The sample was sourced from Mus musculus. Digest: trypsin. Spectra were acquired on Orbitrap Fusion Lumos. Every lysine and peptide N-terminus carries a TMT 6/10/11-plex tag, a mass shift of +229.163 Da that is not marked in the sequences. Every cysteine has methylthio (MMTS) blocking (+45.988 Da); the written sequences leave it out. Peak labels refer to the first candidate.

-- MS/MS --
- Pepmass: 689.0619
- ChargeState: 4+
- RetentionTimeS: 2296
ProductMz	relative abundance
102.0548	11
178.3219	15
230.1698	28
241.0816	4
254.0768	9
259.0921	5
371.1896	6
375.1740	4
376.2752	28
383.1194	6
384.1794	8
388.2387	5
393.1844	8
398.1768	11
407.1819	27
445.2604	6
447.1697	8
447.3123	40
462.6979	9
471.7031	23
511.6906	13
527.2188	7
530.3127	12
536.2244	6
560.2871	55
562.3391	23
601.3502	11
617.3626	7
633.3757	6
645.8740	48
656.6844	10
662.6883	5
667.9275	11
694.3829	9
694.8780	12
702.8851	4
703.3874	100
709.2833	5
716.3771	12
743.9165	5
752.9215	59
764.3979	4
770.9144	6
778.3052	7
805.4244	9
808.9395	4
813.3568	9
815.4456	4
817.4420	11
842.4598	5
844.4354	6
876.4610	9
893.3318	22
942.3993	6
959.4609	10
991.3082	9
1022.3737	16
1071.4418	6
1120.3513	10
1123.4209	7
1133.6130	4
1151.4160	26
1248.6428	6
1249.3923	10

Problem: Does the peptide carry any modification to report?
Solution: Yes, the peptide is modified: phosphorylation on S6.

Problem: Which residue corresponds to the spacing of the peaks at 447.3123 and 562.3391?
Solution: Gap: 115.0268 | Match: aspartate (D) | Residue mass: 115.0269

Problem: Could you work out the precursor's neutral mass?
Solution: Neutral mass: 2752.218 Da; formula: (m/z − 1.00728) × 4.

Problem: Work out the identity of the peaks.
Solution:
m/z 102.0548: imm. E
m/z 230.1698: cleaved tag
m/z 241.0816: EE-H2O internal
m/z 259.0921: EE internal
m/z 376.2752: y_1
m/z 388.2387: b_2
m/z 445.2604: b_3
m/z 447.3123: y_2
m/z 530.3127: DGK internal
m/z 560.2871: b_4
m/z 562.3391: y_3
m/z 601.3502: DGKA internal
m/z 617.3626: y_8++
m/z 633.3757: y_4
m/z 645.8740: y_9++
m/z 694.3829: y_10-H2O++
m/z 694.8780: y_10-NH3++
m/z 703.3874: y_10++
m/z 709.2833: b_5
m/z 743.9165: y_11-H2O++
m/z 752.9215: y_11++
m/z 778.3052: b_6-H3PO4
m/z 805.4244: y_6
m/z 817.4420: y_12++
m/z 876.4610: y_7
m/z 893.3318: b_7-H3PO4
m/z 991.3082: b_7
m/z 1022.3737: b_8-H3PO4
m/z 1120.3513: b_8
m/z 1151.4160: b_9-H3PO4
m/z 1249.3923: b_9

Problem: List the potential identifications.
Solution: GTGDCS[+79.9663]DEEVDGKADGADAK, probability 99%

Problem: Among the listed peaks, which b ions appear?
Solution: b2, b3, b4, b5, b7, b8 and b9.